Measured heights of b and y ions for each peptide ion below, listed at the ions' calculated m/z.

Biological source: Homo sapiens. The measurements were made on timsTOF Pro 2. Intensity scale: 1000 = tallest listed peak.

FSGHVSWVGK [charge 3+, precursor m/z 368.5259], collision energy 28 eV
303.20   867 = y_3; 401.19   1000 = b_7^2; 406.72   602 = y_7^2; 429.19   483 = b_4
435.24   221 = y_8^2; 478.75   583 = y_9^2; 479.23   292 = b_9^2; 489.28   358 = y_4
528.26   258 = b_5; 576.31   487 = y_5; 615.29   568 = b_6; 675.38   240 = y_6
801.37   203 = b_7; 812.44   295 = y_7

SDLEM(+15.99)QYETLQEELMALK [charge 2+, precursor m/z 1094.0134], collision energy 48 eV
260.20   349 = y_2; 316.15   510 = b_3; 331.23   785 = y_3; 445.19   778 = b_4
462.27   470 = y_4; 575.36   645 = y_5; 592.23   376 = b_5; 704.40   1000 = y_6
720.29   685 = b_6; 833.44   913 = y_7; 883.35   530 = b_7; 961.50   731 = y_8
1012.39   550 = b_8; 1074.59   60 = y_9; 1113.44   322 = b_9; 1175.63   463 = y_10
1226.52   349 = b_10; 1304.68   356 = y_11; 1354.58   262 = b_11; 1467.74   631 = y_12
1483.63   416 = b_12; 1595.80   403 = y_13; 1612.67   269 = b_13

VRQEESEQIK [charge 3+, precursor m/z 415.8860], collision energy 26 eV
384.24   1000 = b_3; 388.26   534 = y_3; 513.28   822 = b_4; 517.30   483 = y_4
573.79   449 = y_9^2; 604.33   525 = y_5; 642.32   856 = b_5

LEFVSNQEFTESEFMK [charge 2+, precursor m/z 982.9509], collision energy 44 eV
243.13   462 = b_2; 390.20   630 = b_3; 554.26   487 = y_4; 641.30   1000 = y_5
690.35   479 = b_6; 818.40   302 = b_7; 871.39   353 = y_7; 1275.56   630 = y_10
1389.60   748 = y_11; 1476.63   151 = y_12

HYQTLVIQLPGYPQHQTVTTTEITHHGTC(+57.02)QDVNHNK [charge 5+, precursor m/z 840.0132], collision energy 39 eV
371.70   460 = b_6^2; 428.24   686 = b_7^2; 429.19   239 = b_3; 492.27   416 = b_8^2
512.26   203 = y_4; 530.24   257 = b_4; 548.81   314 = b_9^2; 586.76   407 = y_10^2
611.33   398 = y_5; 643.32   1000 = b_5; 742.39   743 = b_6; 774.34   403 = y_13^2
830.88   243 = y_14^2; 854.41   221 = y_7; 855.47   549 = b_7; 983.53   668 = b_8
996.45   336 = y_17^2; 1014.44   451 = y_8; 1046.98   513 = y_18^2; 1096.51   624 = y_19^2
1096.61   310 = b_9; 1147.03   296 = y_20^2; 1172.51   84 = y_10; 1250.69   115 = b_11
1392.15   310 = y_24^2

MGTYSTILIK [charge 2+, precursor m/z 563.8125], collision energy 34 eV
260.20   264 = y_2; 290.12   248 = b_3; 373.28   229 = y_3; 486.36   277 = y_4
587.41   694 = y_5; 641.26   366 = b_6; 674.44   1000 = y_6; 837.51   666 = y_7
867.43   233 = b_8; 938.56   455 = y_8; 980.51   388 = b_9; 995.58   997 = y_9

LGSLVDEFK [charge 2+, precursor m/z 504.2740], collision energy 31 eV
258.14   232 = b_3; 294.18   233 = y_2; 423.22   141 = y_3; 470.30   78 = b_5
538.25   502 = y_4; 637.32   249 = y_5; 714.37   67 = b_7; 750.40   304 = y_6
837.44   587 = y_7; 894.46   1000 = y_8

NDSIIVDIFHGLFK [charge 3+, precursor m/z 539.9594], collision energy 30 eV
230.08   425 = b_2; 294.18   392 = y_2; 317.11   471 = b_3; 430.19   902 = b_4
464.29   667 = y_4; 488.77   660 = y_8^2; 538.30   660 = y_9^2; 543.28   431 = b_5
594.84   712 = y_10^2; 601.35   379 = y_5; 748.41   1000 = y_6; 861.50   118 = y_7
976.53   556 = y_8; 1075.59   621 = y_9; 1188.68   941 = y_10

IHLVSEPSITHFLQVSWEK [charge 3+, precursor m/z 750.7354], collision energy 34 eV
251.15   341 = b_2; 276.16   202 = y_2; 364.23   326 = b_3; 462.23   279 = y_3
463.30   248 = b_4; 539.30   291 = b_10^2; 549.27   271 = y_4; 550.33   256 = b_5
587.31   291 = y_9^2; 607.83   481 = b_11^2; 637.83   492 = y_10^2; 648.34   291 = y_5
679.38   326 = b_6; 681.36   252 = b_12^2; 737.89   233 = y_12^2; 737.91   217 = b_13^2
776.39   279 = y_6; 776.43   147 = b_7; 786.41   604 = y_13^2; 801.94   345 = b_14^2
850.94   558 = y_14^2; 851.47   275 = b_15^2; 863.46   314 = b_8; 889.48   202 = y_7
894.45   674 = y_15^2; 894.99   318 = b_16^2; 943.99   372 = y_16^2; 976.55   128 = b_9
1000.53   1000 = y_17^2; 1036.55   310 = y_8; 1052.55   132 = b_18^2; 1077.59   198 = b_10
1173.61   194 = y_9; 1274.65   128 = y_10

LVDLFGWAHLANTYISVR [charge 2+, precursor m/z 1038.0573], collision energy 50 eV
328.19   791 = b_3; 474.30   703 = y_4; 637.37   637 = y_5; 645.36   549 = b_6
831.44   890 = b_7; 902.48   846 = b_8; 923.49   714 = y_8; 1036.58   648 = y_9
1039.54   1000 = b_9; 1152.62   978 = b_10; 1173.64   703 = y_10; 1244.67   483 = y_11
1337.70   231 = b_12; 1430.75   99 = y_12; 1438.75   99 = b_13